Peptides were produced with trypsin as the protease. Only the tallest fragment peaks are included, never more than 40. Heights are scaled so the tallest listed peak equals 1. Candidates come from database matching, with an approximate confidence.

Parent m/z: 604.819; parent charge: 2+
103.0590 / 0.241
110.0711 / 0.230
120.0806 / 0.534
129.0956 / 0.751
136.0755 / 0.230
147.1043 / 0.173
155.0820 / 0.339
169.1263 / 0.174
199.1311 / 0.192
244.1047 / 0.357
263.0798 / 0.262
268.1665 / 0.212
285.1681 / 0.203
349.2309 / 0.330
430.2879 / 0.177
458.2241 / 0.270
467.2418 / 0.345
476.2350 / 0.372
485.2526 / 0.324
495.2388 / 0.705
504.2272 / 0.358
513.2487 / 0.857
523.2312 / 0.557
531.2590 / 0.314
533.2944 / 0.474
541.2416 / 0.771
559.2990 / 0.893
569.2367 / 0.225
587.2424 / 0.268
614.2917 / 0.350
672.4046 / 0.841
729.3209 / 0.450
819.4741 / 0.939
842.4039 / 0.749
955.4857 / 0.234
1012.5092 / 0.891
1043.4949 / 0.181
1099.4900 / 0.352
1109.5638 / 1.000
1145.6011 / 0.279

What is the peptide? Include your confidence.
VPGIIDFYER 99%

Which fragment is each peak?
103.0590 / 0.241 [none]
110.0711 / 0.230 [none]
120.0806 / 0.534 [imm(F)]
129.0956 / 0.751 [none]
136.0755 / 0.230 [imm(Y)]
147.1043 / 0.173 [none]
155.0820 / 0.339 [none]
169.1263 / 0.174 [none]
199.1311 / 0.192 [none]
244.1047 / 0.357 [none]
263.0798 / 0.262 [none]
268.1665 / 0.212 [internal PGI]
285.1681 / 0.203 [none]
349.2309 / 0.330 [none]
430.2879 / 0.177 [none]
458.2241 / 0.270 [none]
467.2418 / 0.345 [none]
476.2350 / 0.372 [none]
485.2526 / 0.324 [none]
495.2388 / 0.705 [none]
504.2272 / 0.358 [none]
513.2487 / 0.857 [none]
523.2312 / 0.557 [none]
531.2590 / 0.314 [none]
533.2944 / 0.474 [none]
541.2416 / 0.771 [none]
559.2990 / 0.893 [none]
569.2367 / 0.225 [none]
587.2424 / 0.268 [none]
614.2917 / 0.350 [y4]
672.4046 / 0.841 [none]
729.3209 / 0.450 [y5]
819.4741 / 0.939 [none]
842.4039 / 0.749 [y6]
955.4857 / 0.234 [y7]
1012.5092 / 0.891 [y8]
1043.4949 / 0.181 [none]
1099.4900 / 0.352 [none]
1109.5638 / 1.000 [y9]
1145.6011 / 0.279 [none]

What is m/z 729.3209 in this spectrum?
The signal at m/z 729.3209 is annotated y5: the last 5 residues (DFYER), charge 1+.

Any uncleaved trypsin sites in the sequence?
No, none.